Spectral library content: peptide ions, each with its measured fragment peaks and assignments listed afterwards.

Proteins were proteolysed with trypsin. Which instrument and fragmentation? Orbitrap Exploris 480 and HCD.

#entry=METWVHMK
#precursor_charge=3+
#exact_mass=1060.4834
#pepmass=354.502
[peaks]
110.070 7838 <immonium H>
118.085 8365
120.080 10000
129.065 1185
129.101 5394 <y1-H2O>
130.064 1323
130.085 2194 <y1-NH3>
132.080 1443
132.100 657
136.075 3634
140.069 2357
143.117 1591
147.112 4262 <y1>
156.075 394
157.132 1326
158.080 490
159.090 6104 <immonium W>
166.060 967
167.081 403
170.060 1296
171.112 712
173.127 1439
175.117 1132
177.100 686
185.091 1778
185.127 439
185.163 629
186.123 377
187.086 1065
188.072 1622
193.094 444
193.107 608
197.127 732
201.122 801
203.101 912
207.111 1035
208.108 584 <y3++>
209.138 568
213.085 843
217.153 386
220.107 452
223.154 704
228.133 379
232.651 936
233.094 1573 <a2>
233.162 424
235.108 530
237.133 2491
241.107 589
246.180 652
251.149 1315
258.156 395
260.138 1969 <y2-H2O>
260.195 558
261.087 498 <b2>
266.998 1236
268.975 557
269.105 2720
278.151 2806 <y2>
282.184 916
285.008 9409
287.115 464
288.133 890
290.158 664
304.174 659
308.169 5355
322.185 1211
338.498 387
342.169 595 <y5-NH3++>
350.682 490 <y5++>
362.217 533
368.171 941 <internal VHM>
373.078 485
379.205 791
381.153 461
393.261 754
397.196 388 <y3-H2O>
399.161 687
401.205 484 <y6++>
415.209 4422 <y3>
421.253 4319
423.210 1755 <internal WVH>
449.252 643
456.721 622 <y7-H2O++>
459.266 550
464.295 888
475.239 389
478.267 416
480.251 394
492.288 7560
514.277 3420 <y4>
527.261 468
560.334 964
563.365 490
572.351 746
591.357 1186
607.310 436
700.352 1619 <y5>
701.365 651
801.398 419 <y6>
END
Match confidence: high, 99%

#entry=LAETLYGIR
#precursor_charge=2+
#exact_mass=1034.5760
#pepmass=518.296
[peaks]
110.071 2061
112.086 498 <immonium R-NH3>
115.086 582
120.080 9399
129.065 694
129.101 10000
130.086 1722
133.042 494
136.075 4866 <immonium Y>
141.101 617
143.117 1500
147.112 3682
149.044 1482
155.081 564
157.096 3574
157.132 6030 <a2>
158.091 794 <y1-NH3>
159.091 1346
167.054 1193
169.096 621
169.133 798
171.111 1276
173.091 1054
173.127 2018
175.118 5220 <y1>
183.111 506
183.147 812
185.092 612
185.127 4839 <b2>
185.164 709
186.087 513
186.125 521
187.143 986
197.127 1307
199.179 1960
200.138 883
201.086 906
201.123 1521
205.099 1404
207.112 6177
211.143 566
213.085 800
215.138 1932
218.148 497
219.149 490
228.132 660
229.154 521
233.094 645
233.164 1802
235.107 1749
240.132 770
243.134 532
244.092 616
244.163 1224
258.145 530
260.196 521
261.158 617
263.101 911
263.138 727
281.049 1335
288.201 531 <y2>
294.179 842
299.060 4111
312.158 601
326.169 767
344.975 1002
345.223 1903 <y3>
359.026 526
360.668 492
374.236 559
382.188 1359
405.193 1846
415.033 754
431.721 878
445.274 687
454.725 2812
461.245 515
491.255 704 <y4-NH3>
503.292 966
508.285 3105 <y4>
510.261 838
530.324 532
565.292 647
595.315 912
602.360 895
621.373 1743 <y5>
660.838 1805
672.402 901
673.394 1382
722.414 3687 <y6>
742.402 709
775.392 678
801.444 803
808.377 2245
833.446 989 <y7-H2O>
851.456 5679 <y7>
904.474 689
908.439 529
921.456 1094
922.490 4673 <y8>
END
Match confidence: high, 98%

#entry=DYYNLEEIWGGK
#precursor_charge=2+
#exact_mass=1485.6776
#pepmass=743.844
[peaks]
110.071 559
120.080 6206
129.102 3677 <y1-H2O>
130.086 795 <y1-NH3>
136.075 10000 <immonium Y>
141.102 545
143.117 438
147.112 1429 <y1>
157.096 986
157.133 1166
159.076 497
159.091 2988 <immonium W>
171.112 706
175.119 1089
183.148 713
185.091 1794
185.127 1005
187.070 2056
197.127 988
199.180 1136
200.139 559
201.123 1085
204.134 520 <y2>
211.144 536
213.086 2844
215.138 2695
225.123 452
227.175 1920
228.134 717
229.117 884
233.091 539
233.163 648
235.106 457
243.133 3420
244.165 822
251.102 4639 <a2>
254.150 470
261.156 1886 <y3>
272.170 578
278.112 759
279.095 1693 <b2>
284.122 613
299.135 603
300.154 1841
316.112 955
331.233 509
342.128 2693
371.149 766
372.177 588 <internal LEE>
397.243 451
413.164 2537
415.253 725
429.196 1088
447.233 2360 <y4>
486.278 566
487.261 1054
548.230 903
560.321 626 <y5>
575.298 823
576.224 756
599.359 785
618.345 820
643.349 3069
671.331 499
688.322 6333
689.337 2450
691.318 1545
745.492 4358
762.417 972
806.410 3186
817.456 445
818.397 1394 <y7>
835.390 5225
920.478 980
925.480 910
930.529 438
931.479 961 <y8>
948.474 1942
969.475 2241
996.511 717
1001.607 676
1005.495 2174
1028.494 500 <y9-NH3>
1040.512 1215
1045.522 1318 <y9>
1085.602 684
1106.546 1034
1125.543 811
1134.538 4092
1149.599 586
1169.558 1012
1189.587 442
1208.585 656 <y10>
1240.586 592
1256.644 781
1257.673 712
1284.586 959
1337.632 2371
1376.669 1055
1381.635 2734
END
Match confidence: high, 99%

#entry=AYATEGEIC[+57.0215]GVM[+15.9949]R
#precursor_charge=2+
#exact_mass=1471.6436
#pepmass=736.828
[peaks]
110.070 1579
120.080 1016
127.086 487
129.065 491
129.101 4557
130.049 600
136.075 9076 <immonium Y>
145.096 878 <internal AT-CO>
147.075 2022
147.112 1256
155.080 1251 <internal AT-H2O>
159.112 581
171.112 502
173.091 1838 <internal AT>
173.128 491
175.118 2410 <y1>
183.148 1619
185.128 489
185.164 601
187.071 588 <internal EG>
187.107 727
200.138 518
201.085 667
201.122 807
203.101 1338 <internal TE-CO>
207.111 10000 <a2>
211.142 1427
213.086 775 <internal TE-H2O>
216.098 744
226.117 554
231.095 1131 <internal TE>
235.106 9825 <b2>
242.149 797
244.129 514
249.159 600
250.118 589
251.101 585
252.106 641
258.149 541
278.112 1350
282.179 660
284.122 1450 <internal ATE-H2O>
302.134 556 <internal ATE>
306.143 2672 <b3>
318.143 805 <internal YAT-H2O>
322.152 867 <y2>
325.185 588
333.192 923
336.155 571 <internal YAT>
365.138 642
371.230 1550
377.173 749
389.178 1162 <b4-H2O>
407.193 851 <b4>
414.245 1032 <y4-CH4SO>
417.163 520
460.213 1008
462.197 538
463.196 891
478.240 2216 <y4>
518.225 501 <b5-H2O>
548.284 478
553.259 857
559.255 529
574.274 2212 <y5-CH4SO>
575.267 835
576.279 695
613.779 677
614.284 791
638.269 3948 <y5>
647.323 576
660.341 996
687.356 1999 <y6-CH4SO>
702.305 512
718.336 825
719.331 2022
720.320 769
728.374 757
751.352 2711 <y6>
816.402 1243 <y7-CH4SO>
873.418 6034 <y8-CH4SO>
880.391 1291 <y7>
937.416 6342 <y8>
939.403 630
984.432 693
1002.460 3750 <y9-CH4SO>
1004.479 510
1012.483 672
1066.461 3040 <y9>
1103.506 3755 <y10-CH4SO>
1105.524 518
1129.523 597
1156.533 551
1157.554 476
1167.506 2854 <y10>
1174.544 3017 <y11-CH4SO>
1194.512 484
1226.567 504
1238.543 2241 <y11>
1240.570 489
END
Match confidence: high, 99%

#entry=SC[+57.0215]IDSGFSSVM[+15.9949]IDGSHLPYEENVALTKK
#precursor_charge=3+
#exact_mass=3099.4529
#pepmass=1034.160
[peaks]
110.070 709 <immonium H>
120.079 1623 <immonium F>
129.101 3904 <y1-H2O>
130.085 818 <y1-NH3>
133.042 536 <immonium C(cam)>
136.074 2838 <immonium Y>
147.111 1440 <y1>
171.111 525
175.118 521
186.086 521
187.106 596
201.085 692
201.121 562
213.032 1537
215.137 1433
220.072 1493 <a2>
228.131 611
229.115 705
229.152 1104
242.147 689
244.091 625
246.125 938
248.068 10000 <b2>
261.154 527
270.143 2604
275.207 659 <y2>
311.165 653
361.148 1091 <b3>
376.251 780 <y3>
379.156 629 <internal SGFS>
389.144 667 <internal C[+57.0215]ID>
476.177 1177 <b4>
489.333 564 <y4>
560.371 733 <y5>
564.261 591
644.270 608
646.337 520 <y11++>
658.293 560
675.296 1035
713.320 562
716.325 519
730.337 834
788.329 820
791.357 513
806.344 2111
807.361 642
835.378 528
839.394 521
843.413 864
870.396 563
902.497 603
904.407 803
921.429 518
964.427 509
970.489 575
971.471 627
991.470 682
999.481 921
1001.450 589
1001.980 593
1006.471 746
1015.477 955
1016.482 1984
1017.469 2109
1024.969 538
1025.971 613
1031.517 805
1048.489 639
1080.537 793 <y19++>
1124.047 957 <y20++>
1135.557 913
1167.581 1535 <y21++>
1176.531 539
1237.609 617
1241.097 863 <y22++>
1247.564 979
1269.619 1555 <y23++>
1281.135 689
1281.615 1007
1291.677 5185 <y11>
1313.170 1365
1313.620 1811
1314.591 820
1335.607 584
1338.617 1203
1339.141 1045
1361.635 874 <y25-H2O++>
1370.640 1996 <y25++>
1395.656 846
1404.738 812 <y12>
1418.667 743 <y26-NH3++>
1427.173 983 <y26++>
1449.600 572
1450.631 566
1499.692 553
1541.794 678 <y13>
1542.765 556
1685.862 1151 <y15>
1686.836 799
1800.883 507 <y16>
END
Match confidence: high, 99%

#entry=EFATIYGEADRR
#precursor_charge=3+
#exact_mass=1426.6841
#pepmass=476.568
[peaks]
110.071 1573
112.086 643 <immonium R-NH3>
115.050 1771
115.086 464
120.080 10000 <immonium F>
127.086 709
129.065 947
129.102 5938
130.065 953
130.086 1478
132.080 2522
136.075 6230 <immonium Y>
141.101 488
143.117 853
145.096 1458
147.112 2327
155.080 660
157.132 741
158.092 616 <y1-NH3>
159.076 524
159.091 2264
161.092 405
166.112 1106 <y2++>
169.133 446
170.059 596
171.112 495
173.091 1074
175.118 5796 <y1>
181.096 499
183.112 590
185.128 454
185.164 761
186.089 794
187.086 2832
187.107 485
187.143 2235
191.084 1223
193.096 913
197.128 835
199.180 624
200.139 407
201.122 1141
204.133 468
212.139 443
215.138 1179
217.135 1320
219.079 394
226.117 392
228.133 413
229.120 506
231.112 3013
244.165 679
246.123 5591
249.122 3042 <a2>
249.159 793
259.107 623 <b2-H2O>
259.145 518 <y4++>
260.139 678
268.165 618
273.118 393
274.118 2559
275.206 460
277.117 565 <b2>
302.095 406
306.157 432
323.171 619
330.143 402 <b3-H2O>
331.218 1677 <y2>
352.177 966 <y6++>
413.177 772
425.690 399
431.190 476 <b4-H2O>
433.707 4365 <y7++>
436.180 424
453.207 1434
480.254 1245
490.248 2654 <y8++>
518.270 715
540.773 2384 <y9++>
548.318 403
552.275 2783
564.275 456
567.286 685 <y10-H2O++>
576.291 2742 <y10++>
579.322 1242
605.361 503
624.326 461
649.823 401 <y11++>
663.305 1383
681.316 7920
686.313 936 <y6-NH3>
708.361 933
711.342 457
726.421 583
765.402 961
774.469 787
837.444 684
849.378 1246 <y7-NH3>
851.448 409
867.399 416
END
Match confidence: high, 99%